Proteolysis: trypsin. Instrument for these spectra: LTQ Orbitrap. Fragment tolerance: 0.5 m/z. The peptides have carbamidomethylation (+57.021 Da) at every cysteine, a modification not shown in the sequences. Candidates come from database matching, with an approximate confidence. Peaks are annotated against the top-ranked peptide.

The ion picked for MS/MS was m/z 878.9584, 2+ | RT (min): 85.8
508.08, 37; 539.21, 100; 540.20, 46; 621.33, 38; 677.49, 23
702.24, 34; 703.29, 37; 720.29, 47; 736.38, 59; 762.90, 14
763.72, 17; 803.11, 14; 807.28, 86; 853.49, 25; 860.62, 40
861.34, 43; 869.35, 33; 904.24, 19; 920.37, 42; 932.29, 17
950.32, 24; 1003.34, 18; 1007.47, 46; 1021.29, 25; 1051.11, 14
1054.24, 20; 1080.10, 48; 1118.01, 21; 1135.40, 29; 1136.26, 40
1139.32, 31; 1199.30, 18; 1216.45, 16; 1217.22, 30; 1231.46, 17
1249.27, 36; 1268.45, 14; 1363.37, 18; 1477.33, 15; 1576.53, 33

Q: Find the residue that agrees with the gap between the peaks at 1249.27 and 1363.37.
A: The peaks are 114.10 apart, matching asparagine (N) with residue mass 114.04.

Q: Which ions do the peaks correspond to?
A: 508.08 [y4], 621.33 [y5], 736.38 [y6], 762.90 [y13²⁺], 807.28 [y7], 920.37 [y8], 932.29 [b8-H2O], 950.32 [b8], 1003.34 [b9-H2O], 1007.47 [y9], 1021.29 [b9], 1135.40 [y10], 1136.26 [b10], 1231.46 [b11-H2O], 1249.27 [b11], 1363.37 [b12], 1477.33 [b13], 1576.53 [b14]

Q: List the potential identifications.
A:
  MTELFQSLADLNNVR[Label:13C(6)]: firm

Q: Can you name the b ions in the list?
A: b8, b9, b10, b11, b12, b13 and b14.

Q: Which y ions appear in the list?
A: y4, y5, y6, y7, y8, y9, y10 and y13.

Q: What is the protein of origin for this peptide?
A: Utrophin (Utrn, E9Q6R7), residues 2843 to 2857.